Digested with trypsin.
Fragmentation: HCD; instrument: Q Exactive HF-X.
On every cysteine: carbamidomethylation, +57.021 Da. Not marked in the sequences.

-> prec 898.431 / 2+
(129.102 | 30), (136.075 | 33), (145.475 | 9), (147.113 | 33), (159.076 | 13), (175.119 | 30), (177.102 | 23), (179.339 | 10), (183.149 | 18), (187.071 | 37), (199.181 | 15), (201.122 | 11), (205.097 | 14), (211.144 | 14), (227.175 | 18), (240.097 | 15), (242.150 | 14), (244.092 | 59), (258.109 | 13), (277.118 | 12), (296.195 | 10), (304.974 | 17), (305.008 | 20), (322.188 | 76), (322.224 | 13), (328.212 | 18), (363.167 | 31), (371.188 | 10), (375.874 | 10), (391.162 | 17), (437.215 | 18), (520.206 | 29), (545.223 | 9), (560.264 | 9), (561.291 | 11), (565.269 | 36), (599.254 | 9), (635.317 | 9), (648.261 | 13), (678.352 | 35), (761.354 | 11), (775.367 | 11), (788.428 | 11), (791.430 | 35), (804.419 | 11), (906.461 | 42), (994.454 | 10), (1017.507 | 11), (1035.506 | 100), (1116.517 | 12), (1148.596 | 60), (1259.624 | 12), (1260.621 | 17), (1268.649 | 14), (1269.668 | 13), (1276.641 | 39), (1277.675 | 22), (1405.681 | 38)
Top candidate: DAGFEQIEDLLQDFR - near certain
Mods: none
Theoretical neutral mass: 1794.8424 Da
Observed mass: 1794.847 Da
Residues the ladder does not order: D1-A2
Identified fragments:
* 159.076 = a2
* 175.119 = y1
* 177.102 = internal GF-CO
* 187.071 = b2
* 199.181 = internal LL-CO
* 205.097 = internal GF
* 227.175 = internal LL
* 240.097 = internal EQ-H2O
* 242.150 = internal QI
* 244.092 = b3
* 258.109 = internal EQ
* 277.118 = internal FE
* 322.188 = y2
* 363.167 = a4
* 391.162 = b4
* 437.215 = y3
* 520.206 = b5
* 565.269 = y4
* 648.261 = b6
* 678.352 = y5
* 761.354 = b7
* 791.430 = y6
* 906.461 = y7
* 1017.507 = y8-H2O
* 1035.506 = y8
* 1148.596 = y9
* 1259.624 = y10-NH3
* 1260.621 = y10-NH3 isotope
* 1276.641 = y10
* 1405.681 = y11